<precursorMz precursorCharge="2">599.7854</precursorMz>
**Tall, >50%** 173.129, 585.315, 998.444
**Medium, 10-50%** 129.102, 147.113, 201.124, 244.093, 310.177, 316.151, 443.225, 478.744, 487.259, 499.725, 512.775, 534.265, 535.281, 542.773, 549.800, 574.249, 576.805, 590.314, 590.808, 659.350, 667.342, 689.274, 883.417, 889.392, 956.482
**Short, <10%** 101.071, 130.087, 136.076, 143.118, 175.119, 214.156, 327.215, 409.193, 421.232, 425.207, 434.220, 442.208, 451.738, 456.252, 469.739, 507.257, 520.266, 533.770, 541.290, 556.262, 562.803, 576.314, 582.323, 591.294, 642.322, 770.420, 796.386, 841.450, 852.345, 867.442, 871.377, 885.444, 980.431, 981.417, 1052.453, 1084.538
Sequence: SLDSENKDYK
P(correct): 99%
Molecular formula: C50H79N13O21; Theoretical neutral mass: 1197.5513 Da; Precursor mass error: +4.1 ppm; Intensity explained: 50%; Protein match: DUF2254 domain-containing protein (MMP0005, Q6M1B1); Protein positions: 187-196; Taxon: Methanococcus maripaludis; Precursor neutral mass: 1197.556 Da
Identified fragments: y1-H2O+ (129.102), y1-NH3+ (130.087), Y immonium (136.076), y1+ (147.113), a2+ (173.129), b2+ (201.124), internal EN (244.093), y2+ (310.177), b3+ (316.151), y3+ (425.207), y7++ (442.208), y8++ (499.725), y5+ (667.342), y6+ (796.386), b8-H2O+ (871.377), y7+ (883.417), b8+ (889.392), y8-H2O+ (980.431), y8-NH3+ (981.417), y8+ (998.444), b9+ (1052.453)

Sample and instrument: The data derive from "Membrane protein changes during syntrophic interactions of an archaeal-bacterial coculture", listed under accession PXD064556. Species in the dataset: Nitratidesulfovibrio vulgaris str. Hildenborough and Methanococcus maripaludis S2. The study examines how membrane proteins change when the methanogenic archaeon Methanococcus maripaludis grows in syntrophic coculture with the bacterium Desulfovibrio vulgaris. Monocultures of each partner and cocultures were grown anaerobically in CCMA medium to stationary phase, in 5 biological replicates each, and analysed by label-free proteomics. Digested with trypsin. How were the spectra acquired? On Orbitrap Exploris 480, using HCD.